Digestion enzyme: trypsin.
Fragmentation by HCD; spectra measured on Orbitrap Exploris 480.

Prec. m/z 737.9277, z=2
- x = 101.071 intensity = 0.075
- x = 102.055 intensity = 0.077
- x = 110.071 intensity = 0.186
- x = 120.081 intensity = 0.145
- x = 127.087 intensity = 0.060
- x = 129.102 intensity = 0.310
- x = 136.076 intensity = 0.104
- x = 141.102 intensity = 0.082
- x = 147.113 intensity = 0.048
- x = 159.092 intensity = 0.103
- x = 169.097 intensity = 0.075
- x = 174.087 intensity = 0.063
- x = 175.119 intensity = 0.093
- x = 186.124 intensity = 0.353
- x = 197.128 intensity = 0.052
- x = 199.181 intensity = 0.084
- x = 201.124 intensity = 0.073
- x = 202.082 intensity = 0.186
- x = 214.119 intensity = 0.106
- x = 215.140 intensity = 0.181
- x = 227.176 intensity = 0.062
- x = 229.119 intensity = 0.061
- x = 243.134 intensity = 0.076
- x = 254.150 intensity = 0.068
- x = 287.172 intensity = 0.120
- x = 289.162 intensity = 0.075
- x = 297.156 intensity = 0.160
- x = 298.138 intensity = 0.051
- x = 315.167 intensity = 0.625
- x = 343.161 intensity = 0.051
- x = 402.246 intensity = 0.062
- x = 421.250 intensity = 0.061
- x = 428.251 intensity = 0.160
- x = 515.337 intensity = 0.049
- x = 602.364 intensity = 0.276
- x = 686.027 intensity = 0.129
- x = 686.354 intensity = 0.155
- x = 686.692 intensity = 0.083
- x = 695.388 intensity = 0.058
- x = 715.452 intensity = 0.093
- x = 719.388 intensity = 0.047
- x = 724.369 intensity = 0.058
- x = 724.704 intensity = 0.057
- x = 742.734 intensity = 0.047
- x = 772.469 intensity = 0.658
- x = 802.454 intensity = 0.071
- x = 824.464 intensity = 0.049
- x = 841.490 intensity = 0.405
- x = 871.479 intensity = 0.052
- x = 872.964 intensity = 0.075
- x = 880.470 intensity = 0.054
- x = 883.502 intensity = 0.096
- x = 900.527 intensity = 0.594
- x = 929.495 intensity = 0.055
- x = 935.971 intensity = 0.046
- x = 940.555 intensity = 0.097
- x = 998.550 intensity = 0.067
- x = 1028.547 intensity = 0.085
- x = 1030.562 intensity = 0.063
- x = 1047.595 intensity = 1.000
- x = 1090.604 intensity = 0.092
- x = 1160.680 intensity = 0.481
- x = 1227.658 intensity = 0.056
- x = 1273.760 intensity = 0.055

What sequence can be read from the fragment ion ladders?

The precursor m/z of 737.9277 at charge 2+ translates to a neutral mass of 1473.841 Da.

y series from the C-terminal end, starting value H2O + H+ (19.018):
y1 175.119: +156.101 = R
y2 289.162: +114.043 = N
y3 402.246: +113.084 = L/I
y5 602.364: +200.118 = possibly L/I + S, or T + V
y6 715.452: +113.088 = L/I
y7 772.469: +57.017 = G
y8 900.527: +128.058 = Q
y9 1047.595: +147.068 = F
y10 1160.680: +113.085 = L/I
y11 1273.760: +113.080 = L/I
Delta mass, final y ion to intact peptide (MH+): 201.09 = possibly N + S

b-ion ladder, read starting at the N-terminus, from a single proton (1.007):
b2 202.082: +201.075 = possibly N + S
b3 315.167: +113.085 = L/I
b4 428.251: +113.084 = L/I

That gives [201.075]LLFQGL[200.118]LNR; these steps do not settle the rest. L is written for L/I.

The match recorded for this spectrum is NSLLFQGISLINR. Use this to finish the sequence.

- NS: calculated 201.075, observed 201.075
- SL: calculated 200.116, observed 200.118
The peptide's calculated mass is 1473.830 Da.

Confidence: near certain
Peak assignments:
y_1: 175.12
y_2: 289.16
y_3: 402.25
y_5: 602.36
y_6: 715.45
y_7: 772.47
y_8: 900.53
y_9: 1047.60
y_10: 1160.68
y_11: 1273.76
b_2: 202.08
b_3: 315.17
b_4: 428.25
y_8-NH3: 883.50
y_9-NH3: 1030.56
b_3-H2O: 297.16
b_3-NH3: 298.14
b_6-NH3: 686.35
a_2: 174.09
a_3: 287.17
internal-LL-CO: 199.18
internal-SL: 201.12
internal-LL: 227.18
immonium Q: 101.07
immonium F: 120.08